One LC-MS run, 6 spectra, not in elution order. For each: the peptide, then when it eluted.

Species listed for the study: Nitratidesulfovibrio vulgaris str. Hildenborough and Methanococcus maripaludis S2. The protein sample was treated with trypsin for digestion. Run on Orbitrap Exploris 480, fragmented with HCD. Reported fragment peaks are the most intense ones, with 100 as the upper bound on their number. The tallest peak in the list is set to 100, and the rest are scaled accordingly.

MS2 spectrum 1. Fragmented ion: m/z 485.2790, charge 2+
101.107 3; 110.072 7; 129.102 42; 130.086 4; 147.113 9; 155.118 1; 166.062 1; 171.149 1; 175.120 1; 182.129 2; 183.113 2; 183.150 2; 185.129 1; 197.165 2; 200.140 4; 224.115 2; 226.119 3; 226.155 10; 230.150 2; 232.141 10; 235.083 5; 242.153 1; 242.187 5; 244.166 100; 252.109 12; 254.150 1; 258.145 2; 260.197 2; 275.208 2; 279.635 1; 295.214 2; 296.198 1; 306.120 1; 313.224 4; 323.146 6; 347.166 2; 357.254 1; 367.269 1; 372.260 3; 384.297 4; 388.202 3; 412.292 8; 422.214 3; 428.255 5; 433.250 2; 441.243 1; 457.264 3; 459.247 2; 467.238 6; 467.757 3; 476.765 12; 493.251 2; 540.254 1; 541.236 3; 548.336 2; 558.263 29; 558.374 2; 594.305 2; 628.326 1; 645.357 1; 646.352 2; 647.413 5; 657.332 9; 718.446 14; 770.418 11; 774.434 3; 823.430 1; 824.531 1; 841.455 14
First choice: KAIVPNN(deam)GR - 95%
Annotated peaks:
101.107	a1
175.120	y1
182.129	b2-H2O
183.113	b2-NH3
200.140	b2
232.141	y2
279.635	y5²⁺
295.214	b3-H2O
296.198	b3-NH3
313.224	b3
347.166	y3
384.297	a4
412.292	b4
476.765	prec-NH3²⁺
541.236	y5-NH3
558.263	y5
657.332	y6
770.418	y7
841.455	y8
RT: 8.1 min

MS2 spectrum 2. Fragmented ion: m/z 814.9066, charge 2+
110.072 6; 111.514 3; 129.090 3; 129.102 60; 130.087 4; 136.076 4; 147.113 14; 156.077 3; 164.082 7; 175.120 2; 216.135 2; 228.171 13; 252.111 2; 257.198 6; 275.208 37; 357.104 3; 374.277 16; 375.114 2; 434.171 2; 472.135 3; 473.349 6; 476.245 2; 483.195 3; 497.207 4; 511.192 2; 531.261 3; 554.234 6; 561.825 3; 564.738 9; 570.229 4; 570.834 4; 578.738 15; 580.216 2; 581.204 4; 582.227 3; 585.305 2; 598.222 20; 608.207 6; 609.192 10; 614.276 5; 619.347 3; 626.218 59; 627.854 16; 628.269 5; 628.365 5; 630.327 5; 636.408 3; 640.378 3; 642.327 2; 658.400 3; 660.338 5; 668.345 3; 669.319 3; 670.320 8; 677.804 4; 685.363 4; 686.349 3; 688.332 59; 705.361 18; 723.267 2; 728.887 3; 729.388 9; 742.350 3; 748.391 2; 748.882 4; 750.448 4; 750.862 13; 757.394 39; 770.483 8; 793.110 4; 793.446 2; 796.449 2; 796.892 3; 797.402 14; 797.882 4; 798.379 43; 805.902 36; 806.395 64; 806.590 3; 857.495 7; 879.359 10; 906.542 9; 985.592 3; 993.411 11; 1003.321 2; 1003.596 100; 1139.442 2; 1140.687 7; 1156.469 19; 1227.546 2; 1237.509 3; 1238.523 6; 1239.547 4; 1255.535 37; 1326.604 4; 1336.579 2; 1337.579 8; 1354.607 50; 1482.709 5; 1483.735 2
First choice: N(deam)GSDNHPGVNYVVKK - 99%
Annotated peaks:
110.072	imm. H
129.102	y1-H2O
130.087	y1-NH3
136.076	imm. Y
147.113	y1
228.171	VK internal
252.111	NH internal
257.198	y2-H2O
275.208	y2
357.104	b4-H2O
374.277	y3
375.114	b4
472.135	b5-NH3
473.349	y4
497.207	b10²⁺
531.261	PGVNY internal
570.229	b11-NH3²⁺
570.834	y10²⁺
578.738	b11²⁺
598.222	a6
608.207	b6-H2O
609.192	b6-NH3
619.347	y11-NH3²⁺
626.218	b6
627.854	y11²⁺
628.269	b12²⁺
630.327	PGVNYV internal
636.408	y5
677.804	b13²⁺
685.363	y12²⁺
723.267	b7
728.887	y13²⁺
748.391	y14-H2O²⁺
748.882	y14-NH3²⁺
750.448	y6
757.394	y14²⁺
805.902	prec-H2O²⁺
806.395	prec-NH3²⁺
879.359	b9
906.542	y8
993.411	b10
1003.596	y9
1139.442	b11-NH3
1156.469	b11
1227.546	a12
1237.509	b12-H2O
1238.523	b12-NH3
1255.535	b12
1326.604	a13
1336.579	b13-H2O
1337.579	b13-NH3
1354.607	b13
1482.709	b14
RT: 12.1 min

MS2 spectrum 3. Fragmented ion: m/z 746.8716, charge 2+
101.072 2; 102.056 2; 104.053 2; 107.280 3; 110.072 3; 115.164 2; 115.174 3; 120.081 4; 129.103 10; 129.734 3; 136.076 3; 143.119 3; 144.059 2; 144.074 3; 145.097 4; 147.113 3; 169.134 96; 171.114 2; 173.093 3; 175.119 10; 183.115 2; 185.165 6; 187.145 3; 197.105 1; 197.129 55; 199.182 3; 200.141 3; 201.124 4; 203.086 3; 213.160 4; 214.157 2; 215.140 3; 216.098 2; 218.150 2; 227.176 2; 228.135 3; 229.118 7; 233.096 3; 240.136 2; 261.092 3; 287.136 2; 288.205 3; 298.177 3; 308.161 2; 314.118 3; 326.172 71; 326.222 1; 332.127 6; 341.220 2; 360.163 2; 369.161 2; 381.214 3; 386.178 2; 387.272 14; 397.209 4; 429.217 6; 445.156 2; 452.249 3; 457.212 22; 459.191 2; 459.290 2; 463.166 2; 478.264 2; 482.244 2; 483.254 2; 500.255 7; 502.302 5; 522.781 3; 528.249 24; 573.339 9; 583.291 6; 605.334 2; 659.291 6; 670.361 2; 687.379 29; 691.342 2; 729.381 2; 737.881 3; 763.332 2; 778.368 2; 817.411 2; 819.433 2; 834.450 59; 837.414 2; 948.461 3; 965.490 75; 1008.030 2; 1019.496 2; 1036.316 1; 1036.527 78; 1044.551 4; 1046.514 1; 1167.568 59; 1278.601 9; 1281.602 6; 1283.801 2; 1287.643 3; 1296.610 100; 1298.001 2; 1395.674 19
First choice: PVEMAMFNADVIR - 99%
Annotated peaks:
102.056	imm. E
104.053	imm. M
120.081	imm. F
169.134	a2
175.119	y1
185.165	VI-CO internal
197.129	b2
201.124	VE-CO internal
203.086	MA internal
213.160	VI internal
229.118	VE internal
233.096	EM-CO internal
261.092	EM internal
288.205	y2
298.177	a3
308.161	b3-H2O
314.118	EMA-H2O internal
326.172	b3
332.127	EMA internal
387.272	y3
429.217	a4
457.212	b4
463.166	EMAM internal
483.254	y8²⁺
500.255	a5
502.302	y4
528.249	b5
573.339	y5
659.291	b6
687.379	y6
834.450	y7
948.461	y8-NH3
965.490	y8
1019.496	y9-NH3
1036.527	y9
1167.568	y10
1278.601	y11-H2O
1296.610	y11
1395.674	y12
RT: 35.3 min

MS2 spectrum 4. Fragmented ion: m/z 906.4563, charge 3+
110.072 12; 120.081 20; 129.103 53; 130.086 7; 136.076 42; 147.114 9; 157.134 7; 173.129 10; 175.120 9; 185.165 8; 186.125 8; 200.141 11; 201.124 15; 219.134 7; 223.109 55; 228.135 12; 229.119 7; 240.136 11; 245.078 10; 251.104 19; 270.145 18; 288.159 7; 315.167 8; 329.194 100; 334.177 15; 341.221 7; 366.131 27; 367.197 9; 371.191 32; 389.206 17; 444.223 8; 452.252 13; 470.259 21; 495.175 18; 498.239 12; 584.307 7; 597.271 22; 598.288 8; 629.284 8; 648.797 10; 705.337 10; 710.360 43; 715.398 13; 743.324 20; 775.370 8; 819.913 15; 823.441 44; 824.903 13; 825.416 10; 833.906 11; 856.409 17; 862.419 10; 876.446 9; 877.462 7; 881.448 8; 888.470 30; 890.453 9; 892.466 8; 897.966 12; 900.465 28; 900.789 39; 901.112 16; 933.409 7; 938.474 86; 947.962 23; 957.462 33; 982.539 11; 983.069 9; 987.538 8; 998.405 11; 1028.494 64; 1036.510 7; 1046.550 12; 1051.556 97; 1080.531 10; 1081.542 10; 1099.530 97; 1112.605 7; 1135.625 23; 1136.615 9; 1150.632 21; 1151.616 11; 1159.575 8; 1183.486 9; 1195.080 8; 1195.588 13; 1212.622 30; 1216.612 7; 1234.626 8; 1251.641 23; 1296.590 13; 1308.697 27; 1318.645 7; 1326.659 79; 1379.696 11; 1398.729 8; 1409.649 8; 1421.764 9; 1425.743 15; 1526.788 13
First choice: SYDEMEKDGKILGTVIDILH(ox)DPGR - 90%
Annotated peaks:
110.072	imm. H
136.076	imm. Y
173.129	TV-CO internal
175.120	y1
186.125	GK internal
201.124	TV internal
223.109	a2
229.119	ID internal
245.078	DE internal
251.104	b2
329.194	y3
366.131	b3
444.223	y4
495.175	b4
597.271	y5
648.797	b11²⁺
705.337	b12²⁺
710.360	y6
775.370	b14-H2O²⁺
823.441	y7
824.903	b15-H2O²⁺
833.906	b15²⁺
881.448	b16-H2O²⁺
890.453	b16²⁺
900.465	prec-H2O³⁺
900.789	prec-NH3³⁺
938.474	y8
947.962	b17²⁺
1051.556	y9
1150.632	y10
1183.486	b10
1195.080	b21²⁺
1195.588	b21²⁺+i
1296.590	b11
1308.697	y12
1409.649	b12
1421.764	y13
RT: 43.1 min

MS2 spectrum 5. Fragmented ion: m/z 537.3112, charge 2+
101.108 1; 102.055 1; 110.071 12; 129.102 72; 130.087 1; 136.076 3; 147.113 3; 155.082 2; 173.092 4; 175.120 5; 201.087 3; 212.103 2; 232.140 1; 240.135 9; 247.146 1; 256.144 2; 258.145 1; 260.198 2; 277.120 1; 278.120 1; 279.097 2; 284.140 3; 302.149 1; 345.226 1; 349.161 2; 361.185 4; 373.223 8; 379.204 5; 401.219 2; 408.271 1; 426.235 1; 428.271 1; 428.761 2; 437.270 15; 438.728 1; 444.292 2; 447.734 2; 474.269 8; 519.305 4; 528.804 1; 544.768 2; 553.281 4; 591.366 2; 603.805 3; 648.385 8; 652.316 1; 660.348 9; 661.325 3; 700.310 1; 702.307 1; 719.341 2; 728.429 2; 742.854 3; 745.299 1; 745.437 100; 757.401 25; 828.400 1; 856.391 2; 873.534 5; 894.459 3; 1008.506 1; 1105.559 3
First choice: AEKPGFVIGR - 99%
Annotated peaks:
101.108	imm. K
102.055	imm. E
155.082	PG internal
173.092	a2
175.120	y1
201.087	b2
232.140	y2
240.135	EK-H2O internal
247.146	FV internal
258.145	EK internal
302.149	PGF internal
345.226	y3
373.223	y7²⁺
401.219	PGFV internal
426.235	b4
428.761	y8-NH3²⁺
437.270	y8²⁺
444.292	y4
591.366	y5
648.385	y6
745.437	y7
873.534	y8
RT: 16.6 min

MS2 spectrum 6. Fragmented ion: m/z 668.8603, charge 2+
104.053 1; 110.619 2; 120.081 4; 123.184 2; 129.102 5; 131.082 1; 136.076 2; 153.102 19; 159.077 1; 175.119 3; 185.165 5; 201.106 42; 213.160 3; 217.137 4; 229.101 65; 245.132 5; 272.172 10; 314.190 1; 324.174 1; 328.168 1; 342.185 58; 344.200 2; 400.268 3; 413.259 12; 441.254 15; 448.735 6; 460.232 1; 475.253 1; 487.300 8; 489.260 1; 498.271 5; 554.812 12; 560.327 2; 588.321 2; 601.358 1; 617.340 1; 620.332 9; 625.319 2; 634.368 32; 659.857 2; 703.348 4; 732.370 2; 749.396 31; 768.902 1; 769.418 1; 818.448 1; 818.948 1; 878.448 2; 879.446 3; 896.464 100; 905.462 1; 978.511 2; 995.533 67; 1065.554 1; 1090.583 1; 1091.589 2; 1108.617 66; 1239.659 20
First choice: PMLVFDFSKPR - 99%
Annotated peaks:
104.053	imm. M
120.081	imm. F
175.119	y1
185.165	LV-CO internal
201.106	a2
213.160	LV internal
217.137	ML-CO internal
229.101	b2
245.132	ML internal
272.172	y2
314.190	a3
324.174	b3-H2O
342.185	b3
344.200	MLV internal
400.268	y3
413.259	a4
441.254	b4
448.735	y7²⁺
475.253	LVFD internal
487.300	y4
489.260	y8-H2O²⁺
498.271	y8²⁺
554.812	y9²⁺
560.327	a5
588.321	b5
617.340	y5-NH3
620.332	y10²⁺
634.368	y5
659.857	prec-H2O²⁺
703.348	b6
732.370	y6-NH3
749.396	y6
878.448	y7-H2O
879.446	y7-NH3
896.464	y7
978.511	y8-NH3
995.533	y8
1065.554	b9
1091.589	y9-NH3
1108.617	y9
1239.659	y10
RT: 39.8 min